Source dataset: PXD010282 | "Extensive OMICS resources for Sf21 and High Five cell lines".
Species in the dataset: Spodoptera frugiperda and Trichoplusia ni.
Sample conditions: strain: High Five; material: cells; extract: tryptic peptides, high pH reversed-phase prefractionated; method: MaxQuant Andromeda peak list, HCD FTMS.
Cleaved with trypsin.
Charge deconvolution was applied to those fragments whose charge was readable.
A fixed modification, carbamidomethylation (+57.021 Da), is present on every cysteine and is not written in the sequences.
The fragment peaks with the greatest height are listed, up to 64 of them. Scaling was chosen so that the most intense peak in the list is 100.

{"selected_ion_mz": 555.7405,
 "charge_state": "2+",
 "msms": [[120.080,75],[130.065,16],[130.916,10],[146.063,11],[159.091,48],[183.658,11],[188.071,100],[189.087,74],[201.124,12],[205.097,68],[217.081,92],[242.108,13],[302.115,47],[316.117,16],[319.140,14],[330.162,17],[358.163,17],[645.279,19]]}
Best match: SEIEDAFNW
Probability correct: 0.99
PTMs: none; Molecular formula: C50H67N11O18; Calculated monoisotopic mass: 1109.4666 Da; Intensity explained: 69%; Backbone bonds with an ion: 4 of 8; Protein match: Protein artemis-like (LOC113508951, A0A7E5X416); Location: 369-377; Residues whose order the peaks leave open: S1-E2, E4-F7
Explained peaks:
- b2, 217.081
- Imm-F, 120.080
- a2, 189.087
- y1, 205.097
- Imm-W, 159.091
- y2-NH3, 302.115
- b3, 330.162
- int(IED), 358.163
- y2, 319.140